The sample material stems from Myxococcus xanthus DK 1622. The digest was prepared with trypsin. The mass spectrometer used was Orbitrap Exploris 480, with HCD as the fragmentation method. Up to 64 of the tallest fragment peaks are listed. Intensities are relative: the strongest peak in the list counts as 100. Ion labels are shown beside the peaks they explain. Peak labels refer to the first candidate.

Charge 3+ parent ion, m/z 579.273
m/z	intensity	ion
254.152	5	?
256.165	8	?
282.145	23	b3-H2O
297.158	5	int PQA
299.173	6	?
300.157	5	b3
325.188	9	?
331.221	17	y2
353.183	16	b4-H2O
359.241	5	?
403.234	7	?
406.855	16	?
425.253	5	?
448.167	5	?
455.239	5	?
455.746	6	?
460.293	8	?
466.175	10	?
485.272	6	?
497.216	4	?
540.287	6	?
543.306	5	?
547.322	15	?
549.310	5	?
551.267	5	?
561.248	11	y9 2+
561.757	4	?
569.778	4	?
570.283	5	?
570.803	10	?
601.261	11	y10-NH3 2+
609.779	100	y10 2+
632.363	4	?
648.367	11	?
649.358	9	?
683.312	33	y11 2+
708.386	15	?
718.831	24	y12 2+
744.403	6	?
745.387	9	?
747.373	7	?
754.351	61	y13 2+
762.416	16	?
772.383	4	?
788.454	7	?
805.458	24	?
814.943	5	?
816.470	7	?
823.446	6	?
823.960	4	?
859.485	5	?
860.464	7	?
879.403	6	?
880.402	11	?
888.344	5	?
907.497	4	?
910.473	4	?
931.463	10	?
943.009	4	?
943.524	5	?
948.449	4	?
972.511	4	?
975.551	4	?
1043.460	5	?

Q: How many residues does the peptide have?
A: 15 residues in total.

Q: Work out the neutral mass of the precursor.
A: With 1.00728 as the proton mass, (m/z − 1.00728) × 3 = 1734.797 Da.

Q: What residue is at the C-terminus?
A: Arginine (R).

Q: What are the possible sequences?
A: EVAAFPQAC(cam)MNADRR [99%]

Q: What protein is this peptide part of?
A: Enoyl-CoA hydratase/isomerase family protein (MXAN_2034, Q1DAR0), residues 192 to 206.

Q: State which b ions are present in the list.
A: b3.